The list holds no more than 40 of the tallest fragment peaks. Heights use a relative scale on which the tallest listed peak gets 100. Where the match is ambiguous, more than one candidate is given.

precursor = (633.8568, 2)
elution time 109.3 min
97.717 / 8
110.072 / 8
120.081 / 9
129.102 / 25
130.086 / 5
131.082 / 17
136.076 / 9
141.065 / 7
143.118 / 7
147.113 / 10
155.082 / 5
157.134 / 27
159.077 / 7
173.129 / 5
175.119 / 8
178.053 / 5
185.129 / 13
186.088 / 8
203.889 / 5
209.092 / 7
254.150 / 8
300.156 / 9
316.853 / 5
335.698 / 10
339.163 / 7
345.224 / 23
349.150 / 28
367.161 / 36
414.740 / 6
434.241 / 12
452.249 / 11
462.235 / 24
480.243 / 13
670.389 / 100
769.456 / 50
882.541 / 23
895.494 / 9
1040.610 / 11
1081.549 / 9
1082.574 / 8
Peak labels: y6 670.389 | y7 769.456 | b4-H2O 367.161 | y8 882.541 | y3 345.224 | int. GT-CO 131.082 | b5-H2O 480.243 | y10 1040.610 | y6^2 335.698 | y1 175.119 | b2-H2O 209.092 | int. GT 159.077 | int. GT-H2O 141.065 | int. PG 155.082
First choice: EPGTIVPLN[Deamidated]GLR
ID confidence: fairly confident
Formula: C56H95N15O18; Precursor error: +0.9 ppm; Explained intensity: 53%; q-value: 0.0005; Order taken from the database: E1-P2, G3-T4, P7-N9, G10-L11

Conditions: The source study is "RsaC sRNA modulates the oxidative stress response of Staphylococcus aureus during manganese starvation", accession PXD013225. Sample from Staphylococcus aureus. Proteolysis was carried out with trypsin.